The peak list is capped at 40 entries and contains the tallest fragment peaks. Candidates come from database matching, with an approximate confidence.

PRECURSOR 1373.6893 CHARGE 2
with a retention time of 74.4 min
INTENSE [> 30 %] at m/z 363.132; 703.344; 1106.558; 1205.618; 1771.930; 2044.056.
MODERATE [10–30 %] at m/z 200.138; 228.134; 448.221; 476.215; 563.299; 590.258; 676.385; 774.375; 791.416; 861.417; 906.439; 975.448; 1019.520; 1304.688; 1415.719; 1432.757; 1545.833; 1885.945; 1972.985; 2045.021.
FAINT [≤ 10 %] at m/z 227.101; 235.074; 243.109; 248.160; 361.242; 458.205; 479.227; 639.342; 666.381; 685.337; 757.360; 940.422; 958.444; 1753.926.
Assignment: NISM(ox)QIASNPEIQVVSLDDISDLTK
ID confidence: 99%
Other candidates: nothing close
Modified residues: oxidation on M4 | Formula: C116H196N30O44S | Monoisotopic mass: 2745.3742 Da | Precursor error: -3.7 ppm | Share of listed intensity explained: 92% | Backbone bonds with an ion: 18 of 24 | Taxon: Phaeodactylum tricornutum | Observed mass: 2745.364 Da | Residues the ladder does not order: N1-I2, S3-Q5, P10-E11, S21-D22, T24-K25
Identified fragments: 200.138 a2, 227.101 internal-PE, 228.134 b2, 235.074 internal-SM(ox), 248.160 y2, 361.242 y3, 363.132 internal-SM(ox)Q, 476.215 internal-ISM(ox)Q, 563.299 y5, 590.258 b5, 639.342 b6-CH4SO, 666.381 internal-PEIQVV, 676.385 y6, 685.337 b6-H2O, 703.344 b6, 757.360 b7-NH3, 774.375 b7, 791.416 y7, 861.417 b8, 906.439 y8, 958.444 b9-NH3, 975.448 b9, 1019.520 y9, 1106.558 y10, 1205.618 y11, 1304.688 y12, 1415.719 y13-NH3, 1432.757 y13, 1545.833 y14, 1753.926 y16-H2O, 1771.930 y16, 1885.945 y17, 1972.985 y18, 2044.056 y19

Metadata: The biological material was derived from Phaeodactylum tricornutum. The study follows the in vivo localisation of fluorescently tagged iron starvation induced proteins in the diatom Phaeodactylum tricornutum under different iron sources and iron status. A global proteomic analysis compared iron-deficient cells with iron-deficient cells exposed to the siderophore-analogue gallium-desferrichrome (Ga(III)-DFCH) to identify cellular responses to siderophores. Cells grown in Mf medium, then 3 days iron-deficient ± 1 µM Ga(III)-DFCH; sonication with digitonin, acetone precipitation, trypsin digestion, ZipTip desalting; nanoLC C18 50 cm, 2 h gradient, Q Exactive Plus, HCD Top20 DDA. Sample details: material: cells. The digesting enzyme was trypsin. Instrument used: Q Exactive Plus.